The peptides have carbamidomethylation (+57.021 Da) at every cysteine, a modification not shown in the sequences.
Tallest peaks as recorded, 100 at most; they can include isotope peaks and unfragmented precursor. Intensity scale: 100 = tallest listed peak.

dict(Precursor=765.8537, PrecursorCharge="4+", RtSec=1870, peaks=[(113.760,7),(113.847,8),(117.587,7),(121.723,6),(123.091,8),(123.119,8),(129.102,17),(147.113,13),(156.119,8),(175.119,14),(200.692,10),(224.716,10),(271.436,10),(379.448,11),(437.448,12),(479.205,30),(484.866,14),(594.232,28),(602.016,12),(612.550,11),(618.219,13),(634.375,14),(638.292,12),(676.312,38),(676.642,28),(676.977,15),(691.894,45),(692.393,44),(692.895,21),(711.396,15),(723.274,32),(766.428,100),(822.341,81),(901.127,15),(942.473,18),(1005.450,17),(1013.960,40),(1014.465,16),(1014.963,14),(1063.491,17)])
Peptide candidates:
- NM(+15.99)NVHSLPHGHHQPFYNVLVEDGSCR, 90%
Chemical formula: C131H194N42O40S2; Theoretical neutral mass: 3059.3879 Da; Matched intensity: 45%; Backbone bonds with an ion: 8 of 25; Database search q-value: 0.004; Species: Homo sapiens; Neutral mass: 3059.386 Da; Stretches of unproven order: N1-Y16, G23-C25
What each peak is:
* 175.119 = y1
* 479.205 = y4
* 594.232 = y5
* 723.274 = y6
* 822.341 = y7
* 638.292 = b16+++
* 1013.960 = b17++
* 676.312 = b17+++
* 1063.491 = b18++
* 1005.450 = b17-NH3++
* 676.642 = b17+++ M+1
* 676.977 = b17+++ M+2
* 1014.465 = b17++ M+1
* 1014.963 = b17++ M+2

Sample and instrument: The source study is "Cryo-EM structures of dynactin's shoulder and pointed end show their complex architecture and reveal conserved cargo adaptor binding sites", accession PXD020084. The biological material was derived from Homo sapiens. The sample: run type: fraction series; material: purified dynactin complex from brain; treatment: BS3 crosslinking; dose: 1.5 mM BS3; time: 2 hours crosslinking at 4 °C; extract: strong cation exchange crosslink enrichment; fraction: SCX fractions 24-27. The peptides come from proteins digested with trypsin. Acquisition was done on Orbitrap Fusion Lumos.